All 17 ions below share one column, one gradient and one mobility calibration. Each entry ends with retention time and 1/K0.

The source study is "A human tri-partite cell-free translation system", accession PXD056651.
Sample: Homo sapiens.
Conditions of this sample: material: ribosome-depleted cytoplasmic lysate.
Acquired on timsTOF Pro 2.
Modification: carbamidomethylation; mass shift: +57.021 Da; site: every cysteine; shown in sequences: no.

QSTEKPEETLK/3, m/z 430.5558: 13.4 min, 1/K0 0.792
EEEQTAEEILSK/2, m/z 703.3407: 47.3 min, 1/K0 0.957
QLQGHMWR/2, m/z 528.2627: 25.1 min, 1/K0 0.844
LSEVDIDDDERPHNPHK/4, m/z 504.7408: 26.0 min, 1/K0 0.784
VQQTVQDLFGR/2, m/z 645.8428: 61.7 min, 1/K0 0.945
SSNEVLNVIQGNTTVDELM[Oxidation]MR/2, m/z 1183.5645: 96.6 min, 1/K0 1.213
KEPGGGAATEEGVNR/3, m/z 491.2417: 11.9 min, 1/K0 0.734
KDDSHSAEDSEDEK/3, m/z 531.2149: 7.7 min, 1/K0 0.748
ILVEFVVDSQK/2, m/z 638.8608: 78.4 min, 1/K0 0.972
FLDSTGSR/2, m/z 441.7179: 22.3 min, 1/K0 0.766
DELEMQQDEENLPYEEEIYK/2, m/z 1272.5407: 79.1 min, 1/K0 1.280
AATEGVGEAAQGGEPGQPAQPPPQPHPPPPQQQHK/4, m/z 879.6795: 36.4 min, 1/K0 0.994
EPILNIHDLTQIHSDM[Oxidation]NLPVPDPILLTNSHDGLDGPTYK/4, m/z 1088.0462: 103.6 min, 1/K0 1.246
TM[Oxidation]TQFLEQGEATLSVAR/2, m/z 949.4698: 72.4 min, 1/K0 1.139
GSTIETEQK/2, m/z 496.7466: 10.5 min, 1/K0 0.811
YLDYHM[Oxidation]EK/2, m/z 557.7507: 19.2 min, 1/K0 0.859
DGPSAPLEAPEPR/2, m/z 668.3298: 48.2 min, 1/K0 0.932